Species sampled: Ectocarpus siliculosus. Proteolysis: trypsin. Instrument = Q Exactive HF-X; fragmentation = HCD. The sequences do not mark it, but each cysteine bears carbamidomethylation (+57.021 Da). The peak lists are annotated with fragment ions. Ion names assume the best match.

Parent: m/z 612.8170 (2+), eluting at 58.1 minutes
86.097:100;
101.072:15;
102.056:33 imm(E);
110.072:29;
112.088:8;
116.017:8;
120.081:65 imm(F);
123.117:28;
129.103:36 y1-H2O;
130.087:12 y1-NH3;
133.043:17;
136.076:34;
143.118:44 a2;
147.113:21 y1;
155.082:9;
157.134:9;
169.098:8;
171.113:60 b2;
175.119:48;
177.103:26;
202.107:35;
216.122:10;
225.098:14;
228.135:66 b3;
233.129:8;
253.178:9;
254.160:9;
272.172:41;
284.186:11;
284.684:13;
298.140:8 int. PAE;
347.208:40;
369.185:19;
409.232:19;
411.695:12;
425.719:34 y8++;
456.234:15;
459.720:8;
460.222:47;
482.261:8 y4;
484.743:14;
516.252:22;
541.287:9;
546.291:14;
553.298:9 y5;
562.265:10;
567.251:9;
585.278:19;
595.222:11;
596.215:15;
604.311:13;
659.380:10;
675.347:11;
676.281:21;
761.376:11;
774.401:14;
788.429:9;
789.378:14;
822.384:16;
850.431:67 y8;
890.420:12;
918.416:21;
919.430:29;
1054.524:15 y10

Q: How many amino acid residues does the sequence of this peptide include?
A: Peptide length = 12 residues.

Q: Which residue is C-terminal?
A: Lysine, symbol K.

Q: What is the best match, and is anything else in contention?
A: VAGFPAEAFSTK
Estimated confidence: 99%

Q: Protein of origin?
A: Uncharacterized protein (Esi_0280_0004, D7FUV5), residues 150 to 161.